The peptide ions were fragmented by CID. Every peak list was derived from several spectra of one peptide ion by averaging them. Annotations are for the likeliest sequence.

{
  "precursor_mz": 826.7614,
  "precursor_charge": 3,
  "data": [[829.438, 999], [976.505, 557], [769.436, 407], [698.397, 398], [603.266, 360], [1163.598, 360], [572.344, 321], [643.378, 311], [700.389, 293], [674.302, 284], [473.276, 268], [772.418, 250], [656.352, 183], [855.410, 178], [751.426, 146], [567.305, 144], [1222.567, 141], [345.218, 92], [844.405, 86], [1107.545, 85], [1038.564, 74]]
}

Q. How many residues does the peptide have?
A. The peptide has 24 residues.

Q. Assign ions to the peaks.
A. 345.218 = y3; 473.276 = y4; 567.305 = b6-H2O; 572.344 = y5; 603.266 = int PATFAD; 643.378 = y6; 698.397 = b7; 751.426 = b8-H2O; 769.436 = b8; 772.418 = y7; 829.438 = y8; 855.410 = y16^2; 976.505 = y9; 1038.564 = b11; 1107.545 = y10; 1222.567 = y11

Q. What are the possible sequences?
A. IAETLGLAPATFADMFGEAVQAVR
Confidence in the match: near certain, 99%

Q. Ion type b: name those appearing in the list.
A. b7, b8 and b11.

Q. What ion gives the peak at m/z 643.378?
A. The peak at m/z 643.378 is assigned to y6, which represents the last 6 residues (AVQAVR), charge 1+.